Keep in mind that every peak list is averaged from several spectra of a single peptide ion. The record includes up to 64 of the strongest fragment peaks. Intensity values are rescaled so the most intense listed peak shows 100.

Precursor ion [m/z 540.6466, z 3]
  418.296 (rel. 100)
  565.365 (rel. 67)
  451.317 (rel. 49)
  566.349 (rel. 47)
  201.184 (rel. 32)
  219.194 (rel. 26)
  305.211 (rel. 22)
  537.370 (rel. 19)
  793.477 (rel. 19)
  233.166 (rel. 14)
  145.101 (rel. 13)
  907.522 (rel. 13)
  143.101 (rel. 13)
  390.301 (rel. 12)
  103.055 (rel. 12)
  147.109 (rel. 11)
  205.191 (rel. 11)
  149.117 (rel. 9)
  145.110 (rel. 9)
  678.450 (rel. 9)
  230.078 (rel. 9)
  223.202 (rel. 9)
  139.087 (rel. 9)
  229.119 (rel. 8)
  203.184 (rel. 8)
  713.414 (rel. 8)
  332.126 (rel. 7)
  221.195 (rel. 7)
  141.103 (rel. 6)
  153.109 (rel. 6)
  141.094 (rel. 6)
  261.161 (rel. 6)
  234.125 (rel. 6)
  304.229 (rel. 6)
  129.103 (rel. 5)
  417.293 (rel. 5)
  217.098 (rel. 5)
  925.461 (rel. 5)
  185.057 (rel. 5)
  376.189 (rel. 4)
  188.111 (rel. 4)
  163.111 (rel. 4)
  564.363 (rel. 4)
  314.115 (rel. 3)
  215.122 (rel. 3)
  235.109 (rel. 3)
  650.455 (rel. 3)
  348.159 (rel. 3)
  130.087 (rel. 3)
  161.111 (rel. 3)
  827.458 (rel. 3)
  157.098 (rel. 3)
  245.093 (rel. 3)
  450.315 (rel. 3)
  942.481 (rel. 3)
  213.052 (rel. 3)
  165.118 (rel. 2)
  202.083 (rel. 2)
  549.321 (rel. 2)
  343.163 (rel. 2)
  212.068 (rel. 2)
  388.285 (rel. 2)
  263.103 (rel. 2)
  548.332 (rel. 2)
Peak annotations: [(451.317, "y1 +K[iTRAQ8plex]"), (566.349, "y2 +D"), (713.414, "y3 +F"), (827.458, "y4 +N"), (942.481, "y5 +D"), (418.296, "b1 +[iTRAQ8plex]-L"), (565.365, "b2 +F"), (678.450, "b3 +I"), (793.477, "b4 +D"), (907.522, "b5 +N"), (548.332, "y2-H2O"), (549.321, "y2-NH3"), (925.461, "y5-NH3"), (390.301, "a1"), (537.370, "a2"), (650.455, "a3"), (202.083, "DN-CO internal"), (229.119, "ID internal"), (230.078, "DN internal"), (233.166, "FI-CO internal"), (235.109, "FD-CO internal"), (261.161, "FI internal"), (263.103, "FD internal"), (343.163, "IDN internal"), (376.189, "FID internal"), (305.211, "tag ion")]
Suggested sequence: [iTRAQ8plex]-LFIDNFDK[iTRAQ8plex] (99%)
Chemical formula: C62[13C]14H118N16[15N]2O20
Theoretical neutral mass: 1618.9180 Da
Protein match: Phosphoenolpyruvate carboxykinase (ATP) (pckA, P22259)
Location: 516-523
Species: Escherichia coli
Order taken from the database: none

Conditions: Taxonomy: Escherichia coli. Note that fragmentation was by HCD.